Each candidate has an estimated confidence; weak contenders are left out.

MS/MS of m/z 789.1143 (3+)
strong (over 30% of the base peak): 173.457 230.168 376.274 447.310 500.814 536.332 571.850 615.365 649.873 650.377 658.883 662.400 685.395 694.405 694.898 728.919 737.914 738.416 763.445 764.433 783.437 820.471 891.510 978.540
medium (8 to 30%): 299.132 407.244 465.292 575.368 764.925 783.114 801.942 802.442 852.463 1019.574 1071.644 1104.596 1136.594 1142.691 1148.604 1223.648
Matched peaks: 376.274 [y1] | 447.310 [y2] | 575.368 [y3] | 662.400 [y4] | 763.445 [y5] | 820.471 [y6] | 891.510 [y7] | 978.540 [y8] | 1136.594 [y10] | 1223.648 [y11] | 465.292 [b5 2+] | 500.814 [b6 2+] | 1071.644 [b7] | 536.332 [b7 2+] | 1142.691 [b8] | 571.850 [b8 2+] | 615.365 [b9 2+] | 658.883 [b10 2+] | 694.405 [b11 2+] | 737.914 [b12 2+] | 801.942 [b14 2+] | 852.463 [b15 2+] | 649.873 [b10-H2O 2+] | 650.377 [b10-NH3 2+] | 685.395 [b11-H2O 2+] | 728.919 [b12-H2O 2+] | 764.433 [b13-H2O 2+] | 764.925 [b13-NH3 2+] | 783.114 [precursor-H2O 3+] | 783.437 [precursor-NH3 3+] | 230.168 [intact tag] | 738.416 [b12 2+ iso1] | 802.442 [b14 2+ iso1]
Peptide candidates:
* (+229.16)-SK(+229.16)PASAAASSASAGTSQAK(+229.16) (0.99)
Modifications: a TMT 6/10/11-plex tag on the N-terminus, a TMT 6/10/11-plex tag on K2 and a TMT 6/10/11-plex tag on K19; Monoisotopic mass: 2364.3217 Da; Cleavages seen: 14 of 18; Observed mass: 2364.321 Da; Order taken from the database: S1-S5

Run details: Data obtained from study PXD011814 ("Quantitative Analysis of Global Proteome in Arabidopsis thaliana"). The sample comes from Arabidopsis thaliana. Quantitative proteomics of Arabidopsis thaliana seedlings comparing the gr1 mutant with wild type. Samples were TMT 6-plex labelled, pooled and fractionated by high pH reverse-phase HPLC, so each run is one fraction of the mixed sample. Sample conditions: material: seedling. Digestion: trypsin. Spectra were recorded on Q Exactive using HCD fragmentation.